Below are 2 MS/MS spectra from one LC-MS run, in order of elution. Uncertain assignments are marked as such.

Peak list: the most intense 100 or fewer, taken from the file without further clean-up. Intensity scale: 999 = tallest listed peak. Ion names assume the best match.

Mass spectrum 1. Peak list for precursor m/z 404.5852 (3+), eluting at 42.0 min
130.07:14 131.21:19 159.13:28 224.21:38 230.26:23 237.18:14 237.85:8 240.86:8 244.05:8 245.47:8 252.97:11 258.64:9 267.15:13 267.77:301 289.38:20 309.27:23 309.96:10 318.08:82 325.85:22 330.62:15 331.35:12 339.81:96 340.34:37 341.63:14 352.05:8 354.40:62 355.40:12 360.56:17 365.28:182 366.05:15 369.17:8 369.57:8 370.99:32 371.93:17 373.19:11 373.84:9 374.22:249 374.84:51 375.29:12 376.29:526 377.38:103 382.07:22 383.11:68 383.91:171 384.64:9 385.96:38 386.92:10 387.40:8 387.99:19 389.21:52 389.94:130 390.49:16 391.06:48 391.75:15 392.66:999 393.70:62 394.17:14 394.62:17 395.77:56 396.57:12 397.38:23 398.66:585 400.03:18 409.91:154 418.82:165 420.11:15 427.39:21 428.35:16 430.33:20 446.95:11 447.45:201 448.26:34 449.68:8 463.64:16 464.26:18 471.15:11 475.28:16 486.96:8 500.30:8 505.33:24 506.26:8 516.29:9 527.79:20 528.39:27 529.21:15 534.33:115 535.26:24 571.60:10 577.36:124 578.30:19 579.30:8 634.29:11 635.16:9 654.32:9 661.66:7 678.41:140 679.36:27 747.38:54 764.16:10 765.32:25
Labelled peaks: 376.29 (y_1), 224.21 (y_2^2+), 534.33 (y_3), 267.77 (y_3^2+), 318.08 (y_4^2+), 577.36 (b_3), 678.41 (b_4), 339.81 (b_4^2+), 418.82 (b_6^2+), 430.33 (y_2-NH3), 374.22 (b_5-H2O^2+), 409.91 (b_6-H2O^2+), 447.45 (y_2 or y_6-H2O^2+), 398.66 (precursor-H2O^3+), 377.38 (y_1 isotope), 535.26 (y_3 isotope), 578.30 (b_3 isotope), 679.36 (b_4 isotope)
Candidates:
1) (+229.16)-AYLTSAK(+229.16) [0.80]

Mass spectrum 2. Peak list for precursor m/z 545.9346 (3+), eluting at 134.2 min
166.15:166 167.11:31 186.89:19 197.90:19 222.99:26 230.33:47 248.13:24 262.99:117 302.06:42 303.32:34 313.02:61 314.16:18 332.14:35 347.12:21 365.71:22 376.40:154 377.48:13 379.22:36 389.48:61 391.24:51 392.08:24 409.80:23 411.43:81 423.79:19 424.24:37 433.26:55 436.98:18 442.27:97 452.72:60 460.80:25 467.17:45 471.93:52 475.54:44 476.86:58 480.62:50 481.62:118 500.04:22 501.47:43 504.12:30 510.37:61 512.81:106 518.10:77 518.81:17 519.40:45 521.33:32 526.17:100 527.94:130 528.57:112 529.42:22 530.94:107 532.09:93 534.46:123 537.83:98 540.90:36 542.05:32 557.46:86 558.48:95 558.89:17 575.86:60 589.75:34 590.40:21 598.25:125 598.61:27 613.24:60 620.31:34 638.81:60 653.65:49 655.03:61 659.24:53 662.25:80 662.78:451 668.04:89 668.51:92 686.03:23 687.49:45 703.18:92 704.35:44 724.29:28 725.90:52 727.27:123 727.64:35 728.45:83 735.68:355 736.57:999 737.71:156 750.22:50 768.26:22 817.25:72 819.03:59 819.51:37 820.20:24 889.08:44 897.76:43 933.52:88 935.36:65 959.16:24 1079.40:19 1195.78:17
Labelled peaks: 166.15 (y_1), 703.18 (y_5), 817.25 (y_6), 1079.40 (y_8), 557.46 (b_3), 819.51 (b_5), 933.52 (b_6), 598.25 (b_8^2+), 662.78 (b_9^2+), 735.68 (b_10^2+)
Candidates:
1) (+229.16)-VVEFDNFDQFF [0.90]
Mods: a TMT 6/10/11-plex tag on the N-terminus
Molecular formula: C76[13C]4H107N14[15N]O22
Mass error: +0.0 ppm
Backbone bonds with an ion: 6 of 10
Protein: Uncharacterized protein (PCC_0787, B1X5I2)
Residues: 144-154
Residues whose order the peaks leave open: V1-E3, F4-D5, F7-D8

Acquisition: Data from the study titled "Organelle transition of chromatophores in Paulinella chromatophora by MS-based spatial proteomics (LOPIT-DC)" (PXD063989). organism=Paulinella chromatophora. Spatial proteomics (LOPIT-DC) of the amoeba Paulinella chromatophora to map protein localisation, including the recently acquired photosynthetic chromatophore organelle. Four independent cultures were lysed and fractionated by differential ultracentrifugation into 10 fractions plus whole cell lysate, which were TMT-labelled and pooled per replicate. Bead-beating lysis, differential centrifugation into 10 fractions plus lysate; protein aggregation capture with trypsin digestion; TMT 11-plex labelling and pooling; 8 peptide fractions by BioSPE PepFrac tips; Orbitrap Fusion Lumos. For digestion, trypsin was used. Fragmentation: CID; instrument: Orbitrap Fusion Lumos. Low-resolution MS/MS; allow 0.5 m/z on fragment masses.